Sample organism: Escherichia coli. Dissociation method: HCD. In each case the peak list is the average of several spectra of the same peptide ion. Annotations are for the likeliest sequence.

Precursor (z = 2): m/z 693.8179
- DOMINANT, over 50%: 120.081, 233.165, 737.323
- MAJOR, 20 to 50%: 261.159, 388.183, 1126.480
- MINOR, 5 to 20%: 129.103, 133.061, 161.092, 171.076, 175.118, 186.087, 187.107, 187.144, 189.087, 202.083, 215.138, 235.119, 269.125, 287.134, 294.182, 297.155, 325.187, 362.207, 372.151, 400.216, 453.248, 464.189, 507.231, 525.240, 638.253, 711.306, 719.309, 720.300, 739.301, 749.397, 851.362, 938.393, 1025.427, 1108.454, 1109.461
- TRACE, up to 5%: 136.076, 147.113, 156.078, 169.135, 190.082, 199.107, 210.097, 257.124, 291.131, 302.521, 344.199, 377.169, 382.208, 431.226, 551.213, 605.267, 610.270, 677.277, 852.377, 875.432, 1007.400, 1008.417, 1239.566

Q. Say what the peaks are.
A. y1 +N 133.061 | y2 +G 190.082 | y3 +T 291.131 | y4 +P 388.183 | y5 +H 525.240 | y7 +PD 737.323 | y8 +N 851.362 | y9 +S 938.393 | y10 +S 1025.427 | y11 +T 1126.480 | y12 +L 1239.566 | b2 +FL 261.159 | b3 +T 362.207 | y5-H2O 507.231 | y7-H2O 719.309 | y7-NH3 720.300 | y11-H2O 1108.454 | y11-NH3 1109.461 | b3-H2O 344.199 | b4-H2O 431.226 | a2 233.165 | TS-CO internal 161.092 | TS-H2O internal 171.076 | LT-CO internal 187.144 | TS internal 189.087 | PT internal 199.107 | SN internal 202.083 | LT internal 215.138 | HP internal 235.119 | NPDH internal 464.189 | PDHPTG internal 605.267 | F immonium 120.081 | y8 isotope 852.377

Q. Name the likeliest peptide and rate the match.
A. FLTSSNPDHPTGN (99%)

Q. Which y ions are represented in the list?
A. y1, y2, y3, y4, y5, y7, y8, y9, y10, y11 and y12.

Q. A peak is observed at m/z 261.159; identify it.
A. m/z 261.159 is labelled b2, which refers to the first 2 residues (FL), charge 1+.

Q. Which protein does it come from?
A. Probable diguanylate cyclase DgcQ (dgcQ, P76330), residues 288 to 300.

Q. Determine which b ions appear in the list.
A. b2 and b3.